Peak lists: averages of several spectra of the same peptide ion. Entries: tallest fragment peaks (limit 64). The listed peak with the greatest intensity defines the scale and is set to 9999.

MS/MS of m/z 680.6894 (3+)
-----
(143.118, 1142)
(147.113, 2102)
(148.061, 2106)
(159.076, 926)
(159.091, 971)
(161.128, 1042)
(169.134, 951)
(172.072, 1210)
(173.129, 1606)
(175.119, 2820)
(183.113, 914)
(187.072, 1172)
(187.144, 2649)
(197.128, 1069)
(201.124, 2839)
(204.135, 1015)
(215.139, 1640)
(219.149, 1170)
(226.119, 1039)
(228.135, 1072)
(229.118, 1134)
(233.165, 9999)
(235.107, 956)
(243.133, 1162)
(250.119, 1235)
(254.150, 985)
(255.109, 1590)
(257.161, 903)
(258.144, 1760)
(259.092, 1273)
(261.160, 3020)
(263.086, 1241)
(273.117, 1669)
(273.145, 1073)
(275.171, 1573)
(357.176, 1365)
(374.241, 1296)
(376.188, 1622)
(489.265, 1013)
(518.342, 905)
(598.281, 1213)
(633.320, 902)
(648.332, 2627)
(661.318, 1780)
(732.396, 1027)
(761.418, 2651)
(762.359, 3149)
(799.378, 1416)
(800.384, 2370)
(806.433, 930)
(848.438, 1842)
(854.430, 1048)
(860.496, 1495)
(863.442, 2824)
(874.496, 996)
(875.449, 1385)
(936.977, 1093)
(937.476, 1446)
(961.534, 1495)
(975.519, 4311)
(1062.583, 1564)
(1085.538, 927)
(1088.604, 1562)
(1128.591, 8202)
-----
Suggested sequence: IFDFVK[Hex]PGVITGDDVQK [almost certain]
PTMs: a hexose on K6
Monoisotopic mass: 2039.0463 Da
Share of listed intensity explained: 34%
Source protein: Fructose-bisphosphate aldolase class 2 (fbaA, P0AB71)
Species: Escherichia coli
Peak identities: a2+ = 233.165; y11+ = 1128.591; y7+ = 762.359; b2+ = 261.160; y1+ = 147.113; y6+ = 661.318; y2-NH3+ = 258.144; b3+ = 376.188; y2+ = 275.171; y8+ = 875.449; y3+ = 374.241; y4+ = 489.265; internal-PGV = 254.150; y2-H2O+ = 257.161

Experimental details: The sample analysed here came from Escherichia coli. Peptide fragmentation: HCD.